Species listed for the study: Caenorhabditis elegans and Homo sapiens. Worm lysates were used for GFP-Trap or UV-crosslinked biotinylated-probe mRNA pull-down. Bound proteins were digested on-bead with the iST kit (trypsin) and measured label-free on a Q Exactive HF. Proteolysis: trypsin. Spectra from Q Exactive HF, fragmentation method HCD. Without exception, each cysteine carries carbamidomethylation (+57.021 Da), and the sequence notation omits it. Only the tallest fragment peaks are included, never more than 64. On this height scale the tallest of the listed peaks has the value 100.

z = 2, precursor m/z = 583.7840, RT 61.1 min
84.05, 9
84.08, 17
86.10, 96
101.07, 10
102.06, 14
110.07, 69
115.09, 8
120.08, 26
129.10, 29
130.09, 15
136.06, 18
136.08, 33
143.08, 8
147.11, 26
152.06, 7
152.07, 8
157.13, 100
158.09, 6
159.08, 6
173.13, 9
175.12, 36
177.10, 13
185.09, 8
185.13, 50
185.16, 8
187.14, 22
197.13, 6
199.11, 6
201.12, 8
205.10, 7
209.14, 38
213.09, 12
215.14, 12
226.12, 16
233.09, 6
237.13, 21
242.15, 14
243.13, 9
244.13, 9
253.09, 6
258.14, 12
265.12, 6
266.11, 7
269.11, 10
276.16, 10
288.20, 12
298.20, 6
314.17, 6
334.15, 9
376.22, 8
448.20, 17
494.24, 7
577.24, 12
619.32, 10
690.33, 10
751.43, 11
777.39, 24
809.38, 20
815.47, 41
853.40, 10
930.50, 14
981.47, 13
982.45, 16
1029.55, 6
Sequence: AIEYLEGDEK - confident, 99%
Modified residues: none | Calculated mass: 1165.5503 Da | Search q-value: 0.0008 | Protein's organism: Caenorhabditis elegans | Order taken from the database: A1-I2, G7-D8
Interpreted peaks:
- imm. E-18, 84.05
- imm. K-17, 84.08
- imm. L/I, 86.10
- imm. E, 102.06
- y1-18, 129.10
- y1-17, 130.09
- imm. Y, 136.08
- y1, 147.11
- a2, 157.13
- b2, 185.13
- y2-18, 258.14
- y2, 276.16
- b3, 314.17
- y4, 448.20
- y5, 577.24
- y6, 690.33
- y7, 853.40
- y8, 982.45